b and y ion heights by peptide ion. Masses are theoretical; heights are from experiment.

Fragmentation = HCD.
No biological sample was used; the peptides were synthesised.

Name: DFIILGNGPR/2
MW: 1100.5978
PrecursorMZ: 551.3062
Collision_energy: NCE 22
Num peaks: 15
263.10 67 b2+
272.17 4 y2+
329.19 6 y3+
363.72 4 y7++
376.19 82 b3+
420.26 22 y8++
443.24 9 y4+
489.27 54 b4+
500.26 100 y5+
602.35 19 b5+
613.34 94 y6+
659.38 3 b6+
726.43 99 y7+
830.44 1 b8+
839.51 26 y8+

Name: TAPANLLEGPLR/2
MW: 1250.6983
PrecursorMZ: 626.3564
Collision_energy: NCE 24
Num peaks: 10
173.09 3 b2+
442.28 5 y4+
540.31 100 y10++
571.32 6 y5+
575.83 2 y11++
684.40 7 y6+
797.49 2 y7+
911.53 4 y8+
982.57 2 y9+
1079.62 6 y10+

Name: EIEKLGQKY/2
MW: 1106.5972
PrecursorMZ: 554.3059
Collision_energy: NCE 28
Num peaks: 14
182.08 50 y1+
243.13 33 b2+
310.18 42 y2+
368.72 8 y6++
433.24 17 y7++
463.77 42 b8++
489.78 25 y8++
495.26 42 y4+
608.34 33 y5+
613.36 17 b5+
736.44 42 y6+
798.44 17 b7+
865.48 100 y7+
926.53 17 b8+

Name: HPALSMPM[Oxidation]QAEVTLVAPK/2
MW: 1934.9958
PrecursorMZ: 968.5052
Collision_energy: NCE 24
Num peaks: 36
147.11 3 y1+
235.12 79 b2+
244.17 42 y2+
306.16 5 b3+
315.20 27 y3+
414.27 5 y4+
419.24 14 b4+
506.27 6 b5+
527.36 4 y5+
605.27 5 b11++
628.40 4 y6+
637.31 21 b6+
650.35 9 y12++
654.81 5 b12++
705.33 14 b13++
727.47 3 y7+
761.87 9 b14++
811.41 10 b15++
815.93 3 y15++
846.93 6 b16++
851.45 9 y16++
856.51 1 y8+
899.98 100 y17++
1080.50 1 b10+
1202.64 3 y11+
1209.54 3 b11+
1299.70 36 y12+
1308.61 4 b12+
1430.74 8 y13+
1517.77 14 y14+
1522.74 5 b14+
1621.81 14 b15+
1630.85 6 y15+
1692.84 23 b16+
1701.89 44 y16+
1798.94 3 y17+

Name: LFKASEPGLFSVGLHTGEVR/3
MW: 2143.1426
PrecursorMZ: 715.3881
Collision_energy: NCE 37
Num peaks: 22
175.12 52 y1+
261.16 53 b2+
274.19 40 y2+
349.68 16 y6++
460.25 16 y4+
527.79 10 y10++
561.30 45 y5+
601.32 17 y11++
676.37 11 b6+
686.37 13 y13++
698.36 66 y6+
734.90 45 y14++
811.44 21 y7+
830.44 15 b8+
868.46 100 y8+
878.45 9 y17++
943.52 14 b9+
967.53 36 y9+
1054.56 73 y10+
1201.63 41 y11+
1371.74 9 y13+
1468.79 25 y14+

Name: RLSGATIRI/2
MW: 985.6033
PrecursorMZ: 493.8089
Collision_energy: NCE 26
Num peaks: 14
132.10 13 y1+
270.19 4 b2+
288.20 2 y2+
293.67 1 b6++
350.21 3 b7++
357.22 3 b3+
401.29 2 y3+
428.26 100 b8++
573.37 2 y5+
586.33 26 b6+
630.39 4 y6+
699.41 23 b7+
717.43 15 y7+
830.51 18 y8+

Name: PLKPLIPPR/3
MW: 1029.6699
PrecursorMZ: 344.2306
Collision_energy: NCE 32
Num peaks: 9
175.12 100 y1+
185.12 11 y3++
211.14 14 b2+
272.17 34 y2+
339.24 15 b3+
369.22 81 y3+
436.29 7 b4+
482.31 10 y4+
549.38 11 b5+

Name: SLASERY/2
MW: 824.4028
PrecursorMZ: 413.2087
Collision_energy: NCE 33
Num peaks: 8
182.08 5 y1+
201.12 22 b2+
272.16 1 b3+
338.18 7 y2+
467.22 4 y3+
554.26 26 y4+
625.29 100 y5+
738.38 2 y6+

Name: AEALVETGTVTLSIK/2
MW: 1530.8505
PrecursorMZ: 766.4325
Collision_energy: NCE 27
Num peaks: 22
147.11 4 y1+
201.09 27 b2+
260.20 2 y2+
272.12 72 b3+
347.23 10 y3+
385.21 39 b4+
460.31 4 y4+
484.28 17 b5+
561.36 10 y5+
574.33 2 y11++
613.32 6 b6+
630.87 1 y12++
660.43 4 y6+
714.37 4 b7+
761.48 8 y7+
771.39 3 b8+
818.50 38 y8+
919.55 46 y9+
1048.59 100 y10+
1147.66 67 y11+
1260.74 10 y12+
1331.78 7 y13+

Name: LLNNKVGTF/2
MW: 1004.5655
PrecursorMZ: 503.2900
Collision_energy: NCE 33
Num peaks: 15
166.09 38 y1+
227.18 42 b2+
267.13 12 y2+
341.22 7 b3+
423.22 4 y4+
446.75 5 y8++
455.26 3 b4+
551.32 30 y5+
583.36 3 b5+
665.36 30 y6+
682.42 6 b6+
739.45 7 b7+
779.40 100 y7+
840.49 2 b8+
892.49 24 y8+

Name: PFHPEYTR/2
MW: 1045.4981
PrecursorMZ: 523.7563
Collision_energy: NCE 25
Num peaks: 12
175.12 3 y1+
245.13 5 b2+
333.17 3 y5++
382.19 35 b3+
401.70 72 y6++
439.23 3 y3+
475.23 10 y7++
568.27 2 y4+
608.28 1 b5+
665.33 100 y5+
802.38 18 y6+
949.45 5 y7+

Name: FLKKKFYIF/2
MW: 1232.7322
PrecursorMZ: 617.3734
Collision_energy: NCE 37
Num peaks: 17
166.09 100 y1+
261.16 44 b2+
279.17 57 y2+
389.25 11 b3+
396.76 13 b6++
478.29 59 b7++
487.30 20 y7++
517.35 19 b4+
534.83 49 b8++
543.84 17 y8++
645.44 37 b5+
717.40 36 y5+
792.51 30 b6+
845.49 43 y6+
955.58 68 b7+
973.59 58 y7+
1068.66 10 b8+

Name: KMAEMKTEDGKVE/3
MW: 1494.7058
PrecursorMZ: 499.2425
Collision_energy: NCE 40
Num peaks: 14
148.06 100 y1+
247.13 36 y2+
260.14 36 b2+
331.18 5 b3+
432.25 23 y4+
460.22 14 b4+
518.75 5 y9++
547.27 23 y5+
591.26 14 b5+
625.30 5 b11++
676.31 9 y6+
719.36 5 b6+
777.36 23 y7+
905.46 5 y8+